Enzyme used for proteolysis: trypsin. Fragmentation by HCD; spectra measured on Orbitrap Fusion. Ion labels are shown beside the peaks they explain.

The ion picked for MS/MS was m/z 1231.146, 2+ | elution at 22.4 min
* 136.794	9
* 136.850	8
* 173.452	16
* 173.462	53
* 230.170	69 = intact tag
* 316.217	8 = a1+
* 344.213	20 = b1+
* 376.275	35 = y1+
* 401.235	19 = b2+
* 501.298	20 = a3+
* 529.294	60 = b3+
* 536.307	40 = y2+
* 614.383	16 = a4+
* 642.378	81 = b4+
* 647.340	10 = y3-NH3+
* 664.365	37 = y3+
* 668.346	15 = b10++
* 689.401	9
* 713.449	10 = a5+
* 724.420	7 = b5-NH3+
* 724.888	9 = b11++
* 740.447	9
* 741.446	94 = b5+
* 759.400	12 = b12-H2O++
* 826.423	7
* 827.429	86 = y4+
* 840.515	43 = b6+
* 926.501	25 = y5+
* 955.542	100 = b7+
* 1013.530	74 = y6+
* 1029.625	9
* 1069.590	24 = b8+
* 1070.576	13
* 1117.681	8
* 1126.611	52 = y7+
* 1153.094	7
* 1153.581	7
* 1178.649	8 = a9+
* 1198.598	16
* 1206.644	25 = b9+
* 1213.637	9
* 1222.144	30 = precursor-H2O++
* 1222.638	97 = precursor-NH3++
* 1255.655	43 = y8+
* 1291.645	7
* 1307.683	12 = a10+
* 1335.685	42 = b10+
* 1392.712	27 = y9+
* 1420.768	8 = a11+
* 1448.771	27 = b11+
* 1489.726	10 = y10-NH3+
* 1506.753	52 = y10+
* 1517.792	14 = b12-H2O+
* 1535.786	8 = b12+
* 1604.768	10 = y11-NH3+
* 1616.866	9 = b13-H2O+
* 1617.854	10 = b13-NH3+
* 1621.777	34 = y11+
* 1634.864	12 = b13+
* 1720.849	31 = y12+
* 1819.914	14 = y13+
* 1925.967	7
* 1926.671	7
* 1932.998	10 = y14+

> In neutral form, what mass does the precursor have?
A neutral mass of 2460.277 Da follows from (m/z − 1.00728) × 2.

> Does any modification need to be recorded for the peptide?
Yes, the peptide bears a TMT 6/10/11-plex tag on the N-terminus, carbamidomethylation on C16 and a TMT 6/10/11-plex tag on K17.

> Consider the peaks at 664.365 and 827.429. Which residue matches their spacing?
The residue mass of tyrosine (Y) is 163.063, which matches the gap of 163.064.

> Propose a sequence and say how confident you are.
[+229.1629]-NGQLVVDNHEISVYQC[+57.0215]K[+229.1629] (99%)